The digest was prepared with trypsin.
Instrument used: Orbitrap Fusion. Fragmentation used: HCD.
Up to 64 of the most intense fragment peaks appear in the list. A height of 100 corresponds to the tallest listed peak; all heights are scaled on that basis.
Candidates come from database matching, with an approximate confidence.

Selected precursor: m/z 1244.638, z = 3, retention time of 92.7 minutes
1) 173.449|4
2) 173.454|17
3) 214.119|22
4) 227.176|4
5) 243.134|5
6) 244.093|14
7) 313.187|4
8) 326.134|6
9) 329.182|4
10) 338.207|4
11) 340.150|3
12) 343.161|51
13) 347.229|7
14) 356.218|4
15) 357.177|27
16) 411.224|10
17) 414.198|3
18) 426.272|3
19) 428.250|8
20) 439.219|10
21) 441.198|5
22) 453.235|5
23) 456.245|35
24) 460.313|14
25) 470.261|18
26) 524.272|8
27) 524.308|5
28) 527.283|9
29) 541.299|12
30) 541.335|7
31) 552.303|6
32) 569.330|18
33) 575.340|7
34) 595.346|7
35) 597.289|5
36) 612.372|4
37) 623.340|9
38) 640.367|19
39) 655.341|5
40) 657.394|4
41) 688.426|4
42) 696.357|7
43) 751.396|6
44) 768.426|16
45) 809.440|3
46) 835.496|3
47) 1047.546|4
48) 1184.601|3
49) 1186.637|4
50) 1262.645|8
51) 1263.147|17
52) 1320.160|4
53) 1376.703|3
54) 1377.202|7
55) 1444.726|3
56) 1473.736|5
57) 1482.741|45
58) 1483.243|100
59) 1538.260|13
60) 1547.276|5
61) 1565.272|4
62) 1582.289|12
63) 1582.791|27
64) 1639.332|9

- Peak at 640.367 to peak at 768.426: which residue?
  That is a gap of 128.059, so it matches glutamine (Q) (residue mass 128.059).

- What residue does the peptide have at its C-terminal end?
  The residue is lysine (K).

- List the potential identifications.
  - VNELLAQPDIDGVVITHGTDTVEETSYFLDLTVK (firm, 98%)

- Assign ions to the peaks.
  - 347.229: y3
- 460.313: y4
- 575.340: y5
- 688.426: y6
- 835.496: y7
- 1186.637: y10
- 1444.726: y12
- 1184.601: y21++
- 1262.645: y23++
- 1320.160: y24++
- 1376.703: y25++
- 1482.741: y27++
- 1582.289: y29++
- 214.119: b2
- 343.161: b3
- 456.245: b4
- 569.330: b5
- 640.367: b6
- 768.426: b7
- 1473.736: y27-H2O++
- 1538.260: y28-NH3++
- 326.134: b3-NH3
- 439.219: b4-NH3
- 552.303: b5-NH3
- 623.340: b6-NH3
- 751.396: b7-NH3
- 428.250: a4
- 541.335: a5
- 612.372: a6
- 227.176: internal LL
- 243.134: internal EL
- 244.093: internal NE
- 313.187: internal LAQ
- 338.207: internal ELL-H2O
- 356.218: internal ELL
- 357.177: internal NEL
- 426.272: internal LLAQ
- 441.198: internal PDID
- 470.261: internal NELL
- 597.289: internal PDIDGV
- 1263.147: y23++ M+1
- 1377.202: y25++ M+1
- 1483.243: y27++ M+1
- 1582.791: y29++ M+1

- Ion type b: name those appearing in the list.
  b2, b3, b4, b5, b6 and b7.

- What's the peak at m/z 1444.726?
  Assignment for m/z 1444.726: y12, i.e. the last 12 residues (EETSYFLDLTVK), charge 1+.

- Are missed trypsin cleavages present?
  No, none.

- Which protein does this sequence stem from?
  L-asparagine amidohydrolase (ansB, A0A2D3WDS0, Sulfurospirillum cavolei), residues 93 to 126 (other genes whose proteins hold it: 1).